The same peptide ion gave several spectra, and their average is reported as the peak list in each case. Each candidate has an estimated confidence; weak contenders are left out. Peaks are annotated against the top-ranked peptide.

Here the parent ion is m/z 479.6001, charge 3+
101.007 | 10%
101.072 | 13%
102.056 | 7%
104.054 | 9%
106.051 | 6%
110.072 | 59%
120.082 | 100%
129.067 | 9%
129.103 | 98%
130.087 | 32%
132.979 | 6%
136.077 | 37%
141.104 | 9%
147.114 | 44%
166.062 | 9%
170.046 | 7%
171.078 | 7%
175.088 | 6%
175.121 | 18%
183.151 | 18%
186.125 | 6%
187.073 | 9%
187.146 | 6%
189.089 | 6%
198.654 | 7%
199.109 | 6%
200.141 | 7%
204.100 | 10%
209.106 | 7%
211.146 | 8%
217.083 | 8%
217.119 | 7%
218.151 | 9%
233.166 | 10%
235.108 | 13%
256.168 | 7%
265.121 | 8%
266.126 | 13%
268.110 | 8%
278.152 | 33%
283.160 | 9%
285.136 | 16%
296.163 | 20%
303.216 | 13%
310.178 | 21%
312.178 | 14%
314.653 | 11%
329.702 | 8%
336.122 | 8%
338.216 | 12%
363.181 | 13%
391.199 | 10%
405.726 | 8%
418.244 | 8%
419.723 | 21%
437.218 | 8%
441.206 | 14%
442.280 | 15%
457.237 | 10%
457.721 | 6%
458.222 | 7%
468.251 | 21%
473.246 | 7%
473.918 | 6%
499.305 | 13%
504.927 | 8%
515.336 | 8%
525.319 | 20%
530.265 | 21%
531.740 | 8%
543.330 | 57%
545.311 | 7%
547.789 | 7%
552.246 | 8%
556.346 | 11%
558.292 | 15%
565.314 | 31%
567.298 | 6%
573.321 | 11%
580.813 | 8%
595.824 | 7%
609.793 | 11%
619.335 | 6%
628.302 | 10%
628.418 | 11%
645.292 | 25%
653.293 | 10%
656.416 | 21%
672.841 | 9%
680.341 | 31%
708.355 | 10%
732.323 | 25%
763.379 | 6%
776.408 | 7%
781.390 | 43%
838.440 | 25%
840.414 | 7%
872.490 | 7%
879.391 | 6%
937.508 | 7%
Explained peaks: y1 +K (147.114) | y2 +R (303.216) | y3 +D (418.244) | y4 +F (565.314) | y4^2+ (283.160) | y5 +D (680.341) | y6 +T (781.390) | y6^2+ (391.199) | b4 (442.280) | b5 +T (543.330) | b6 +I (656.416) | b8 +TD (872.490) | y1-H2O (129.103) | y1-NH3 (130.087) | y6-H2O (763.379) | b5-H2O (525.319) | a5 (515.336) | a6 (628.418) | imm F (120.082)
Best candidate: IRATTITDFDRK (confidence 0.99)
Elemental formula: C62H105N19O20
Intensity explained: 38%
Backbone bonds with an ion: 8 of 11
Protein's organism: Escherichia coli

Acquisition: The sample originates from Escherichia coli. Peptide fragmentation: HCD.